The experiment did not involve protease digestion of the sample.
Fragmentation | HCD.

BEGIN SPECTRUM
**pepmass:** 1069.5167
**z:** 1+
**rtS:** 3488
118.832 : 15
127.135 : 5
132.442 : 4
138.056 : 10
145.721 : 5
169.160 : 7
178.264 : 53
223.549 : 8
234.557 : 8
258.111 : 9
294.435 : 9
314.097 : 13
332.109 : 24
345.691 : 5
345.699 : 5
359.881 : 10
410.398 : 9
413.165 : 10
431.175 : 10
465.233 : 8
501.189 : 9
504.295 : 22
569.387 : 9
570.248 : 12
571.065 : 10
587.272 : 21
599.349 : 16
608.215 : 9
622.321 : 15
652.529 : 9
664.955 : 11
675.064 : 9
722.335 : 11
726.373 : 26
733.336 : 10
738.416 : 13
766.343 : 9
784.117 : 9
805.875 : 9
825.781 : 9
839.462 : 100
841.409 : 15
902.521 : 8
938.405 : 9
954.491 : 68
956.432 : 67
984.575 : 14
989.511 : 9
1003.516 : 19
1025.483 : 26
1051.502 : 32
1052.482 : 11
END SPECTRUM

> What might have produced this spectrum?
{"DDTVRYTSL": "99%"}

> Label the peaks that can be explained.
y6+ at 738.42, y7+ at 839.46, y8+ at 954.49, b3+ at 332.11, b4+ at 431.18, b5+ at 587.27, y4-H2O+ at 465.23, y5-NH3+ at 622.32, b4-H2O+ at 413.17, b5-NH3+ at 570.25, precursor-H2O+ at 1051.50, precursor-NH3+ at 1052.48

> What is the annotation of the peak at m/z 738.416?
The m/z 738.416 peak is y6+, meaning the last 6 residues (VRYTSL), charge 1+.